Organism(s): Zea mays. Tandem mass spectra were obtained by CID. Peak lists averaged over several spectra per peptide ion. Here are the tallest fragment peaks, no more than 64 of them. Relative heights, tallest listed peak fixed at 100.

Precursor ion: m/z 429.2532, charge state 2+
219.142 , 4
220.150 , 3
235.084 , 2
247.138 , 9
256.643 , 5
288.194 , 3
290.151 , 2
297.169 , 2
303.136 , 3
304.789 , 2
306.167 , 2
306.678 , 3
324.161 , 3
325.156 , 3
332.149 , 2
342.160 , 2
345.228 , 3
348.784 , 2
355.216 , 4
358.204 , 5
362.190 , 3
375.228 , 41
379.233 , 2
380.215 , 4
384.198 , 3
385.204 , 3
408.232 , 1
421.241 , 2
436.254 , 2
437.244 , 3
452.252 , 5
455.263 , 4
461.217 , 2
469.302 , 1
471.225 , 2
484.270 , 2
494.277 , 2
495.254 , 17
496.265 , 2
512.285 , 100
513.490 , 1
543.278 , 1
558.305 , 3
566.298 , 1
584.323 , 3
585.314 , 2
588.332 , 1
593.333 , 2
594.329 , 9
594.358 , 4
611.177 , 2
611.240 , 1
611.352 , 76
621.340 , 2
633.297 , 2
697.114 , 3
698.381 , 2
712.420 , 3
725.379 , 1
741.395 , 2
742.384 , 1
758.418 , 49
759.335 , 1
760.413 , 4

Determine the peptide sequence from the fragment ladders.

The neutral mass calculated from the precursor m/z 429.2532 and charge 2+ is 856.492 Da.

y ladder as read from the C-terminus, with water plus a proton (19.018) as the base:
y2 288.194: +269.176 = perhaps L/I + R (order unknown)
y3 375.228: +87.034 = S
y4 512.285: +137.057 = H
y5 611.352: +99.067 = V
y6 758.418: +147.066 = F
MH+ minus the last y ion: 99.08 = V

Reading, N- to C-terminus: VFVHS<269.176> (unresolved stretches are given as masses).

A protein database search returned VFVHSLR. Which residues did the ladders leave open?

269.176 Da is LR, whose residues add up to 269.185.
Calculated mass 856.492 Da; observed 856.492 Da.

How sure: 99%
Matched peaks: 219.142: a(2); 247.138: b(2); 256.643: y(4)^2; 288.194: y(2); 297.169: y(5)-18^2; 324.161: int(VHS); 358.204: y(3)-17; 375.228: y(3); 384.198: int(FVH); 437.244: int(VHSL); 471.225: int(FVHS); 494.277: y(4)-18; 495.254: y(4)-17; 496.265: y(4)-17 M+1; 512.285: y(4); 593.333: y(5)-18; 594.329: y(5)-17; 611.352: y(5); 741.395: y(6)-17; 758.418: y(6)